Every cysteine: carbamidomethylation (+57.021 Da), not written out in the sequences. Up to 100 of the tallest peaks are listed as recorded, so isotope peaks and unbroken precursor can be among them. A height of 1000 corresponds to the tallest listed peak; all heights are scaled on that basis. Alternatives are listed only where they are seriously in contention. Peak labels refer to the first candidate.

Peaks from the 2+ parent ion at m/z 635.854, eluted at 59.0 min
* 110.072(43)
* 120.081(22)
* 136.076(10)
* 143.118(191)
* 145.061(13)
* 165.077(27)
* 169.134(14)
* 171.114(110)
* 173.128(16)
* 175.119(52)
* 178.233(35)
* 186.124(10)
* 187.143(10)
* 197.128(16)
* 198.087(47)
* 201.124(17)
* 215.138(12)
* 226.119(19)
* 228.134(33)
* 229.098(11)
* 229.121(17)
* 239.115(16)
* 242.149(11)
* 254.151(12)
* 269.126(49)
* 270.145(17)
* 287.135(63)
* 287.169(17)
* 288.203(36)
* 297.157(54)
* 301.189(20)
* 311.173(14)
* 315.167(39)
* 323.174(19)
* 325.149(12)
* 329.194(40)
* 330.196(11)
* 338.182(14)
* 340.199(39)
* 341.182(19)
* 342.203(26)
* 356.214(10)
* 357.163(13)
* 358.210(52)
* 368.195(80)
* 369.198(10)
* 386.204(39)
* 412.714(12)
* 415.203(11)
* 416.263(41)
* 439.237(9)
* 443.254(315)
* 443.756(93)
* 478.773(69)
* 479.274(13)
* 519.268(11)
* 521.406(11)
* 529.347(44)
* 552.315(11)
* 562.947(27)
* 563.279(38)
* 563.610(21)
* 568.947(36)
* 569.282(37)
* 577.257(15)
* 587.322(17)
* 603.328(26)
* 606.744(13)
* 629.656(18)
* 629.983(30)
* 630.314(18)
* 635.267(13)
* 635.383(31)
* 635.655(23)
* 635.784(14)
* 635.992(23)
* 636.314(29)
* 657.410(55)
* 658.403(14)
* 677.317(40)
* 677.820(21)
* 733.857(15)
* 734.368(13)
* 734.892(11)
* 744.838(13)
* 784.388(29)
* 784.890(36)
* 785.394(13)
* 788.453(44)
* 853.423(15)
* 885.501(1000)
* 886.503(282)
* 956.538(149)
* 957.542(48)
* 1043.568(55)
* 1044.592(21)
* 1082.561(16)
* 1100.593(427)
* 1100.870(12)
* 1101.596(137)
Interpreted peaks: {"175.119": "y1", "288.203": "y2", "416.263": "y3", "529.347": "y4", "657.410": "y5", "788.453": "y6", "885.501": "y7", "443.254": "y7²⁺", "956.538": "y8", "478.773": "y8²⁺", "1043.568": "y9", "1100.593": "y10", "171.114": "b2", "228.134": "b3", "315.167": "b4", "386.204": "b5", "297.157": "b4-H2O", "368.195": "b5-H2O", "143.118": "a2", "358.210": "a5", "145.061": "internal GS", "242.149": "internal QL", "357.163": "internal PMQ", "369.198": "b5-H2O+i", "443.756": "y7²⁺+i", "479.274": "y8²⁺+i", "886.503": "y7+i", "957.542": "y8+i", "1101.596": "y10+i"}
Peptide: AVGSAPMQLQLR, 99%
Formula: C54H95N17O16S
Theoretical neutral mass: 1269.6863 Da
Intensity explained: 70%
Bonds covered: 10 of 11
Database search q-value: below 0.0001

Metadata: The protein sample was treated with trypsin for digestion. The peptide ions were fragmented by HCD; the mass spectrometer was Orbitrap Fusion Lumos.